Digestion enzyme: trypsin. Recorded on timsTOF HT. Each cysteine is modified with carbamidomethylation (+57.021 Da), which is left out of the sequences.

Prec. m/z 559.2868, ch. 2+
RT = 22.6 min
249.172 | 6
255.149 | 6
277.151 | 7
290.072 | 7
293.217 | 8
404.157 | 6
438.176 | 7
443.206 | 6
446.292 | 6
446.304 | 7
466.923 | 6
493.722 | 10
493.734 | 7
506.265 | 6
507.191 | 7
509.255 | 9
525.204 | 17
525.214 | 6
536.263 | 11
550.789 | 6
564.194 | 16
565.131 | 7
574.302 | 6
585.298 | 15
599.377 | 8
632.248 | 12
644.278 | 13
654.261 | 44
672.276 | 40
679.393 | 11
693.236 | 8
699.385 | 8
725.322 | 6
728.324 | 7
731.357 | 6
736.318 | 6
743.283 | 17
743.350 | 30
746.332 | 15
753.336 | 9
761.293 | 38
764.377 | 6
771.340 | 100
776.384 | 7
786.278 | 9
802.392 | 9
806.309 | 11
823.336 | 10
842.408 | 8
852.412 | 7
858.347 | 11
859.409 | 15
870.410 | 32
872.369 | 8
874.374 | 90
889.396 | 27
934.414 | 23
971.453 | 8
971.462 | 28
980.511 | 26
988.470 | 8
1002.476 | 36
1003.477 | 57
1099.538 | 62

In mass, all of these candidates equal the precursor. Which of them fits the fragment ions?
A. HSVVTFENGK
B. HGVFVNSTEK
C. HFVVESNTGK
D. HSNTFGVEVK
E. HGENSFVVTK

Final answer: E, HGENSFVVTK. Matching the b and y ions to the spectrum gives 2 for A, 3 for B, 3 for C, 4 for D and 8 for E.

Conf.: 0.99
Fragment matches: 771.340 [b7], 654.261 [b6-H2O], 672.276 [b6], 870.410 [b8], 743.350 [a7], 971.462 [b9], 980.511 [y9], 525.204 [b5], 644.278 [a6], 753.336 [b7-H2O], 438.176 [b4], 507.191 [b5-H2O], 852.412 [b8-H2O], 446.292 [y4]